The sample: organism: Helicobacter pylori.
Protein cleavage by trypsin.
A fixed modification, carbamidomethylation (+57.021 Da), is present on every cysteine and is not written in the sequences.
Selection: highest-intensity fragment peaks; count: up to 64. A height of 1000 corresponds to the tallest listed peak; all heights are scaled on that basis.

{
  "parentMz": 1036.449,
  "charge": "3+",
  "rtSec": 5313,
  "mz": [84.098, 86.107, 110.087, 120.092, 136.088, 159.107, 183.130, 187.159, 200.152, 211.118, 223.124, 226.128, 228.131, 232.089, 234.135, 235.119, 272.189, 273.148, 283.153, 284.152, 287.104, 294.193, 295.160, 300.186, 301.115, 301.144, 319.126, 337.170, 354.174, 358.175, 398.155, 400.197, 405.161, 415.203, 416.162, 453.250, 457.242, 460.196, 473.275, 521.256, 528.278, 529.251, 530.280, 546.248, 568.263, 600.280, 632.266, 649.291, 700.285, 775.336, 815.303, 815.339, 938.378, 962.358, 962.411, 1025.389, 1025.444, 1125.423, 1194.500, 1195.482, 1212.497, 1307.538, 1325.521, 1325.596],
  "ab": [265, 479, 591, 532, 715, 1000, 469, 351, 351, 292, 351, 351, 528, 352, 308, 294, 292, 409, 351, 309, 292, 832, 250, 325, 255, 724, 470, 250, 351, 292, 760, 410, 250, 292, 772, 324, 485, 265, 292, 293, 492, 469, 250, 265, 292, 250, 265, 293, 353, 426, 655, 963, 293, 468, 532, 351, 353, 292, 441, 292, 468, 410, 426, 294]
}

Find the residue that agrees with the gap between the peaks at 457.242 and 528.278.
A difference of 71.036 is observed; it matches alanine (A), residue mass 71.037.

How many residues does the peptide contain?
The peptide is 25 residues long.

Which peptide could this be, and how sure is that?
  HYDLGNDFYSIWLDETLSYSCAYFK	almost certain

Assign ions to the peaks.
287.104 = int. GND; 398.155 = b3-H2O; 415.203 = int. WLD; 416.162 = b3; 457.242 = y3; 528.278 = y4; 529.251 = b4; 568.263 = b5-H2O; 700.285 = b6; 775.336 = y6; 815.339 = b7; 938.378 = y7; 962.411 = b8; 1025.444 = y8; 1125.423 = b9; 1194.500 = b10-H2O; 1195.482 = b10-NH3; 1212.497 = b10; 1307.538 = b11-H2O; 1325.596 = b11

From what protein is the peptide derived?
Class I SAM-dependent methyltransferase (F7209_04370, A0ABD6HIG3, Helicobacter pylori), residues 112 to 136; the same sequence is also encoded elsewhere (other genes: 26).